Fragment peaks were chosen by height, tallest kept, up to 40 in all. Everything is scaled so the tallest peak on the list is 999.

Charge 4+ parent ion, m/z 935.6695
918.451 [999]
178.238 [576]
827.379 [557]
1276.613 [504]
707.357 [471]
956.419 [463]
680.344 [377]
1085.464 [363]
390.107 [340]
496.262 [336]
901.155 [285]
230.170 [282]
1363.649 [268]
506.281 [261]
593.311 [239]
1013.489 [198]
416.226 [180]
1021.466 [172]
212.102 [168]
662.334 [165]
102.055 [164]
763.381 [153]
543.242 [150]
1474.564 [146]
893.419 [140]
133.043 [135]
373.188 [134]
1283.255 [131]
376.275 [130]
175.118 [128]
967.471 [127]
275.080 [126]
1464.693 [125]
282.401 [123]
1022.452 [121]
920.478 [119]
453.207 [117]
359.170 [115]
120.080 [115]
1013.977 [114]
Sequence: [TMT6plex]-FESSM[Oxidation]EEC[Carbamidomethyl]GGDLQGPTGTFTSPNFPNPNPHSR
ID confidence: probable
Modifications: a TMT 6/10/11-plex tag on the N-terminus, oxidation on M5 and carbamidomethylation on C8; Molecular formula: C156[13C]4H236N43[15N]O56S2; Error: -0.8 ppm; Organism: Felis catus; Precursor neutral mass: 3738.649 Da; Stretches of unproven order: F1-E2, C8-D11, L12-F19, P22-F24, P25-N26, P27-N28, P29-S31
Matched peaks:
y1	175.12
y4	496.26
y6	707.36
y8	918.45
y11	1276.61
y12	1363.65
y13	1464.69
b2	506.28
b3	593.31
b4	680.34
b5	827.38
b6	956.42
b7	1085.46
b11	1474.56
b4-H2O	662.33
b5-CH4SO	763.38
b7-CH4SO	1021.47
int(PN)	212.10
int(C[Carbamidomethyl]GG)	275.08
int(PNF)	359.17
int(C[Carbamidomethyl]GGD)	390.11
imm(E)	102.06
imm(F)	120.08
imm(C(cam))	133.04
tag ion	230.17

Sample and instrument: The origin of the sample is Felis catus. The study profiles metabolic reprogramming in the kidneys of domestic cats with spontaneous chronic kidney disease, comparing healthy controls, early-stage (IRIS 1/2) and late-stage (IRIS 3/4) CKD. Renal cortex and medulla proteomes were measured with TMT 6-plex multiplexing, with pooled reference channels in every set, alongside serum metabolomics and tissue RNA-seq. Experimental condition: material: kidney cortex. The proteins had been digested by trypsin. The instrument used was Orbitrap Fusion Lumos.